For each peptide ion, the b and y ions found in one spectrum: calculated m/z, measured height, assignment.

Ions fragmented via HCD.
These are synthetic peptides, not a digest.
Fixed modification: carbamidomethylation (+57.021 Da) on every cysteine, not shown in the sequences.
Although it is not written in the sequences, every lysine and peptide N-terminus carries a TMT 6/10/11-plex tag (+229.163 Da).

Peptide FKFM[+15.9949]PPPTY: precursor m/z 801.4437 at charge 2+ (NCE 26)
377.2386, 2 = b(1)
380.1816, 7 = y(3)
477.2344, 33 = y(4)
514.8038, 52 = b(4)^2
563.3302, 32 = b(5)^2
574.2871, 100 = y(5)
611.8566, 3 = b(6)^2
710.9068, 29 = b(8)^2
721.3225, 3 = y(6)
734.4965, 6 = b(2)
881.5649, 16 = b(3)
1028.6003, 83 = b(4)
1125.6531, 4 = b(5)
1225.6488, 1 = y(8)

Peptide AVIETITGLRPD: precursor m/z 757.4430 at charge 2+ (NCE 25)
231.0975, 11 = y(2)
301.2073, 21 = b(1)
387.1987, 4 = y(3)
400.2757, 22 = b(2)
500.2827, 1 = y(4)
513.3598, 11 = b(3)
557.3042, 4 = y(5)
642.4024, 100 = b(4)
658.3519, 5 = y(6)
690.9243, 11 = b(11)^2
771.4359, 5 = y(7)
856.5341, 5 = b(6)
872.4836, 10 = y(8)
957.5818, 3 = b(7)
1001.5262, 6 = y(9)
1014.6033, 2 = b(8)
1114.6102, 12 = y(10)
1127.6874, 4 = b(9)
1213.6787, 9 = y(11)

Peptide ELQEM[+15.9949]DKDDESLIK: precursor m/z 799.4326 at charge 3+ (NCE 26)
359.2128, 20 = b(1)
376.2757, 27 = y(1)
472.2969, 9 = b(2)
489.3598, 13 = y(2)
600.3555, 8 = b(3)
602.4438, 5 = y(3)
674.8628, 7 = b(7)^2
689.4759, 18 = y(4)
703.4188, 100 = y(8)^2
729.3980, 12 = b(4)
732.3762, 43 = b(8)^2
760.9323, 10 = y(9)^2
789.8897, 74 = b(9)^2
818.5185, 49 = y(5)
834.4500, 12 = y(10)^2
854.4110, 20 = b(10)^2
876.4334, 2 = b(5)
897.9270, 7 = b(11)^2
898.9713, 8 = y(11)^2
933.5454, 27 = y(6)
954.4691, 15 = b(12)^2
963.0005, 8 = y(12)^2
991.4604, 29 = b(6)
1011.0111, 18 = b(13)^2
1019.5425, 15 = y(13)^2
1048.5724, 4 = y(7)

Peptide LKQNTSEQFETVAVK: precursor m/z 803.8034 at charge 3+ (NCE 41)
343.2543, 30 = b(1)
350.7597, 6 = b(2)^2
376.2757, 100 = y(1)
414.7890, 9 = b(3)^2
471.8105, 30 = b(4)^2
475.3441, 54 = y(2)
522.3343, 23 = b(5)^2
546.3813, 81 = y(3)
565.8503, 25 = b(6)^2
630.3716, 60 = b(7)^2
645.4497, 28 = y(4)
694.4009, 66 = b(8)^2
700.5121, 13 = b(2)
746.4974, 22 = y(5)
767.9351, 15 = b(9)^2
828.5707, 6 = b(3)
832.4564, 14 = b(10)^2
875.5400, 14 = y(6)
882.9803, 4 = b(11)^2
942.6136, 9 = b(4)
1022.6083, 6 = y(7)
1043.6614, 3 = b(5)
1130.6934, 4 = b(6)
1259.7360, 11 = b(7)

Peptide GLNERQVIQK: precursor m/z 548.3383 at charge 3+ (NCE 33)
309.2128, 9 = y(3)^2
376.2757, 55 = y(1)
400.2348, 74 = b(5)^2
464.2641, 19 = b(6)^2
500.8269, 81 = y(6)^2
504.3343, 100 = y(2)
513.7983, 15 = b(7)^2
514.3187, 34 = b(3)
565.3481, 6 = y(7)^2
570.3403, 17 = b(8)^2
617.4184, 62 = y(3)
622.3696, 11 = y(8)^2
634.3696, 25 = b(9)^2
643.3613, 89 = b(4)
678.9117, 9 = y(9)^2
716.4868, 26 = y(4)
844.5453, 26 = y(5)

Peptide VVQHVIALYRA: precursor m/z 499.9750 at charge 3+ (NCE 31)
329.2386, 2 = b(1)
347.2159, 100 = b(4)^2
396.7501, 34 = b(5)^2
409.2194, 3 = y(3)
428.3070, 7 = b(2)
453.2921, 7 = b(6)^2
471.7796, 3 = y(8)^2
488.8107, 5 = b(7)^2
522.3035, 10 = y(4)
556.3656, 58 = b(3)
593.3406, 30 = y(5)
693.4245, 17 = b(4)
706.4246, 72 = y(6)
805.4930, 17 = y(7)
942.5519, 1 = y(8)

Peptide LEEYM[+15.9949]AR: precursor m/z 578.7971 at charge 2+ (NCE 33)
175.1190, 82 = y(1)
246.1561, 18 = y(2)
343.2543, 42 = b(1)
472.2969, 50 = b(2)
556.2548, 28 = y(4)
601.3395, 100 = b(3)
685.2974, 13 = y(5)
764.4028, 76 = b(4)
814.3400, 22 = y(6)
911.4382, 33 = b(5)
982.4753, 20 = b(6)

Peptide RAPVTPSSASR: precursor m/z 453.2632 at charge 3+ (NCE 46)
175.1190, 99 = y(1)
193.6393, 100 = b(1)^2
229.1579, 9 = b(2)^2
262.1510, 14 = y(2)
277.6842, 22 = b(3)^2
302.6561, 7 = y(6)^2
327.2184, 7 = b(4)^2
333.1881, 16 = y(3)
377.7423, 15 = b(5)^2
386.2713, 34 = b(1)
420.2201, 36 = y(4)
469.7847, 16 = b(7)^2
507.2521, 88 = y(5)
513.3007, 8 = b(8)^2
554.3612, 14 = b(3)
604.3049, 98 = y(6)
653.4296, 10 = b(4)
705.3526, 15 = y(7)
901.4738, 9 = y(9)

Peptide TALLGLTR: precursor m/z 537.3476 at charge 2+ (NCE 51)
175.1190, 77 = y(1)
276.1666, 10 = y(2)
331.2179, 46 = b(1)
389.2507, 4 = y(3)
402.2550, 96 = b(2)
446.2722, 10 = y(4)
515.3391, 100 = b(3)
559.3562, 6 = y(5)
628.4232, 25 = b(4)
672.4403, 3 = y(6)
685.4446, 31 = b(5)
743.4774, 5 = y(7)

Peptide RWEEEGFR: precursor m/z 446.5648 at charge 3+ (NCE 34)
175.1190, 84 = y(1)
193.6393, 35 = b(1)^2
286.6790, 6 = b(2)^2
322.1874, 11 = y(2)
351.2003, 42 = b(3)^2
379.2088, 98 = y(3)
386.2713, 12 = b(1)
415.7216, 37 = b(4)^2
476.7116, 1 = y(7)^2
480.2429, 45 = b(5)^2
508.2514, 65 = y(4)
508.7536, 100 = b(6)^2
572.3506, 1 = b(2)
582.2878, 32 = b(7)^2
637.2940, 35 = y(5)
766.3366, 9 = y(6)
952.4159, 9 = y(7)
959.4784, 1 = b(5)
1016.4999, 7 = b(6)

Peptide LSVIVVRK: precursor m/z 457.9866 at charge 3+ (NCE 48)
316.2263, 2 = y(3)^2
343.2543, 42 = b(1)
376.2757, 54 = y(1)
430.2863, 100 = b(2)
515.3527, 23 = y(7)^2
529.3547, 79 = b(3)
631.4453, 2 = y(3)
642.4388, 38 = b(4)
730.5137, 4 = y(4)
741.5072, 8 = b(5)
843.5977, 2 = y(5)
1029.6982, 4 = y(7)

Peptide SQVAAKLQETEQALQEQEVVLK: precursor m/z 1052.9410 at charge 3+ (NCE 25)
317.2022, 6 = b(1)
376.2757, 78 = y(1)
489.3598, 59 = y(2)
522.3343, 7 = b(6)^2
544.3292, 7 = b(3)
588.4282, 50 = y(3)
642.9056, 16 = b(8)^2
687.4966, 26 = y(4)
707.4269, 22 = b(9)^2
757.9507, 16 = b(10)^2
816.5392, 26 = y(5)
821.9643, 9 = y(12)^2
822.4720, 34 = b(11)^2
886.5013, 46 = b(12)^2
922.0199, 82 = b(13)^2
944.5978, 38 = y(6)
978.5620, 100 = b(14)^2
1042.5912, 84 = b(15)^2
1073.6404, 40 = y(7)
1107.1125, 76 = b(16)^2
1171.1418, 38 = b(17)^2
1201.6990, 43 = y(8)
1235.6631, 63 = b(18)^2
1285.1973, 90 = b(19)^2
1307.2468, 15 = y(19)^2
1314.7831, 32 = y(9)
1334.7316, 79 = b(20)^2
1385.8202, 16 = y(10)
1391.2736, 53 = b(21)^2
1513.8788, 10 = y(11)

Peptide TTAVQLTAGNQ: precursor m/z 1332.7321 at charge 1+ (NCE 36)
147.0764, 2 = y(1)
261.1194, 3 = y(2)
318.1408, 1 = y(3)
331.2179, 22 = b(1)
389.1779, 1 = y(4)
432.2656, 39 = b(2)
490.2256, 1 = y(5)
503.3027, 100 = b(3)
602.3711, 79 = b(4)
730.4297, 91 = b(5)
843.5137, 26 = b(6)
944.5614, 13 = b(7)
1015.5985, 3 = b(8)
1072.6200, 3 = b(9)
1186.6630, 1 = b(10)

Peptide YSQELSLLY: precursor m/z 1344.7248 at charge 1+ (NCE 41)
393.2336, 51 = b(1)
480.2656, 45 = b(2)
608.3242, 56 = b(3)
737.3668, 100 = b(4)
850.4508, 34 = b(5)
937.4828, 19 = b(6)